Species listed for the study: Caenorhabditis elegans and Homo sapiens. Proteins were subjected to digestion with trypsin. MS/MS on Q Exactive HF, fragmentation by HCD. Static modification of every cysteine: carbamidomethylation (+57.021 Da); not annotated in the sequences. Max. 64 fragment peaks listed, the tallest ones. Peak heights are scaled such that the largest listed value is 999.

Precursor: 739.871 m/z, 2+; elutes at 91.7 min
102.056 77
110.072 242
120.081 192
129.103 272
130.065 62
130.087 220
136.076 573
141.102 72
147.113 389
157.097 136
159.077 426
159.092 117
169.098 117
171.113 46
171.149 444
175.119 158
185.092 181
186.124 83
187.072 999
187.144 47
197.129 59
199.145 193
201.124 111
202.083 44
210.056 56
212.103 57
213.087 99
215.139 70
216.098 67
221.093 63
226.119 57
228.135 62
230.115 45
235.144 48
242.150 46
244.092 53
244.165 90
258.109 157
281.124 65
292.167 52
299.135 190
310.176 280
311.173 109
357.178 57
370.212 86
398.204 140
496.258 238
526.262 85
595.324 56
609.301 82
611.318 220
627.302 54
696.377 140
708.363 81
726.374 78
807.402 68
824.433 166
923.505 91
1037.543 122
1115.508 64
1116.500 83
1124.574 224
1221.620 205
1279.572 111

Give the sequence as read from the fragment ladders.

Taking the precursor at m/z 739.871 with its charge of 2+, we get a neutral mass of 1477.727 Da.

The y series is read from the C-terminus and starts from water plus a proton (19.018):
y1 147.113: +128.095 = K
y2 310.176: +163.063 = Y
y3 496.258: +186.082 = W
y4 595.324: +99.066 = V
y5 696.377: +101.053 = T
y6 824.433: +128.056 = Q
y7 923.505: +99.072 = V
y8 1037.543: +114.038 = N
y9 1124.574: +87.031 = S
y10 1221.620: +97.046 = P
From the final y ion to the full peptide (MH+): 257.11 = a gap (could be A + W, or E + Q, in either order)

The b series goes from the N-terminus, and its starting value is a proton (1.007):
b? 187.072: +186.065 = a gap (could be W, or A + D, or E + G, in either order)
b? 258.109: +71.037 = A

Partial sequence: [186.065]APSNVQTVWYK.

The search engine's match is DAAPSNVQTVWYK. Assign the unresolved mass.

186.065 = DA (calculated 186.064)
Calculated mass 1477.720 Da; observed 1477.727 Da.

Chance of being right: 0.99
Fragment matches:
187.072: b2
136.076: imm Y
159.077: a2
147.113: y1
310.176: y2
129.103: y1-H2O
496.258: y3
1124.574: y9
611.318: y10++
130.087: y1-NH3
1221.620: y10
299.135: internal-PSN
185.092: internal-PS
824.433: y6
258.109: b3
398.204: internal-PSNV
696.377: y5
157.097: internal-PS-CO
1037.543: y8
159.092: imm W
169.098: internal-AP
201.124: internal-TV
923.505: y7
526.262: internal-PSNVQ
141.102: internal-AP-CO
807.402: y6-NH3
281.124: internal-PSN-H2O
228.135: internal-VQ
595.324: y4
292.167: y2-H2O
230.115: a3
202.083: internal-SN